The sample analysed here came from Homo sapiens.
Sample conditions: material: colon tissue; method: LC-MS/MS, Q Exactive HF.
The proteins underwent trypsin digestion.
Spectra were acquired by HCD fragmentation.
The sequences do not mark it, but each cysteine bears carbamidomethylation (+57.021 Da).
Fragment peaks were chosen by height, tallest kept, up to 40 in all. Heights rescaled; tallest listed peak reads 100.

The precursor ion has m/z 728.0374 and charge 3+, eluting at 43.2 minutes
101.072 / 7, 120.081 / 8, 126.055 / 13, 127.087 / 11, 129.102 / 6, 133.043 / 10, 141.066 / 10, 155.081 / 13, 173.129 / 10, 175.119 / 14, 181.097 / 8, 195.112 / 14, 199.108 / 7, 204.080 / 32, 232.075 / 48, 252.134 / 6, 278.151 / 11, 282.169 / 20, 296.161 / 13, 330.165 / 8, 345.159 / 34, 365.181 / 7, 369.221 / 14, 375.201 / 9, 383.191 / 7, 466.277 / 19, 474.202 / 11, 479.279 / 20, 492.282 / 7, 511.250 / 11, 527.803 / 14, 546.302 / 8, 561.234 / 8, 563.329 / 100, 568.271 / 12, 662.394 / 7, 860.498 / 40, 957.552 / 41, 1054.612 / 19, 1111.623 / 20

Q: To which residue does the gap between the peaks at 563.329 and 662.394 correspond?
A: The gap equals 99.065 and corresponds to valine (V), which has a residue mass of 99.068.

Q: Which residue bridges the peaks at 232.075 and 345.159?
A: A gap of 113.084 fits leucine or isoleucine (L/I), residue mass 113.084.

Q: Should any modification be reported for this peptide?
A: Negative.

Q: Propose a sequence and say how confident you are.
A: CALESPPTSQGPPPTVPPPPR
Confidence: 0.99
Not ruled out: nothing close

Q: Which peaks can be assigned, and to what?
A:
- imm. Q, 101.072
- internal GP-CO, 127.087
- a1, 133.043
- internal GP, 155.081
- y1, 175.119
- internal PT-H2O, 181.097
- internal PP, 195.112
- internal PT, 199.108
- a2, 204.080
- b2, 232.075
- internal GPP, 252.134
- internal PPT-H2O, 278.151
- y5²⁺, 282.169
- internal PPT, 296.161
- internal LES, 330.165
- b3, 345.159
- y3, 369.221
- internal SPPT, 383.191
- y4, 466.277
- b4, 474.202
- y9²⁺, 479.279
- internal PPPTV, 492.282
- internal PPTSQ, 511.250
- y10²⁺, 527.803
- y5-NH3, 546.302
- b5, 561.234
- y5, 563.329
- internal PPTSQG, 568.271
- y6, 662.394
- y8, 860.498
- y9, 957.552
- y10, 1054.612
- y11, 1111.623

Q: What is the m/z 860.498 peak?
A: mz=860.498; ion=y8; description=the last 8 residues (PTVPPPPR), charge 1+